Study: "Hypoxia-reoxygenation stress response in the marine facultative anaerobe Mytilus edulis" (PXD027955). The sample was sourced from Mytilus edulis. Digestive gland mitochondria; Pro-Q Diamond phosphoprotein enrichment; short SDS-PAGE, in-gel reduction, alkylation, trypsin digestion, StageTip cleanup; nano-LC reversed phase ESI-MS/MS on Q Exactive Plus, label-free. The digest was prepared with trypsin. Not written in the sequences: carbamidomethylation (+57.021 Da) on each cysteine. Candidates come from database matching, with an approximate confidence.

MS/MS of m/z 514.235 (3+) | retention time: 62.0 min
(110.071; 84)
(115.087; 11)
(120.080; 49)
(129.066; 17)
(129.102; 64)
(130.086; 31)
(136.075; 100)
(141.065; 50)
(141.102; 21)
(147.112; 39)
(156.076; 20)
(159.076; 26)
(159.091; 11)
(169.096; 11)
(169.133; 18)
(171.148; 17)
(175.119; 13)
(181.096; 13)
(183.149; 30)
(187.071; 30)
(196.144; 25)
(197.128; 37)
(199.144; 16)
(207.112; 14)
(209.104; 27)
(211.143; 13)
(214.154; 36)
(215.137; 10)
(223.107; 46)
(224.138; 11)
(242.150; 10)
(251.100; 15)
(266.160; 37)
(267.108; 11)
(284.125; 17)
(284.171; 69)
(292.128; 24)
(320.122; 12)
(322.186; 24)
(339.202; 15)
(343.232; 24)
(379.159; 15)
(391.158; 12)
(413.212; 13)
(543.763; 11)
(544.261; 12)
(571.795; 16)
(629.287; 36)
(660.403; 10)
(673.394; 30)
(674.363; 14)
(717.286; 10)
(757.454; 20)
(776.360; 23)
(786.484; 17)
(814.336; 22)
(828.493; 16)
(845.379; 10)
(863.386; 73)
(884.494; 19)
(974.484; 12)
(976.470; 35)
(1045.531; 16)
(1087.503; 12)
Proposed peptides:
#1 ADSYQISFSEEHK: 99%
Modifications: none
Explained intensity: 58%
Bonds covered: 8 of 12
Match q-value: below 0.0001
Source protein: Translocon-associated protein subunit delta (MEDL_66178, A0A8S3VLV0)
Position in protein: 75-87
Neutral mass: 1539.683 Da
Identified fragments:
110.07: imm H
120.08: imm F
129.10: y1-H2O
130.09: y1-NH3
136.08: imm Y
147.11: y1
159.08: a2
187.07: b2
207.11: y3^2+
214.15: internal QI-CO
223.11: internal SY-CO
242.15: internal QI
251.10: internal SY
266.16: y2-H2O
267.11: internal EH
284.17: y2
292.13: internal YQ
379.16: internal SYQ
413.21: y3
543.76: y9-H2O^2+
544.26: y9-H2O^2+ isotope
629.29: y5
776.36: y6
845.38: y7-H2O
863.39: y7
976.47: y8
1087.50: y9-NH3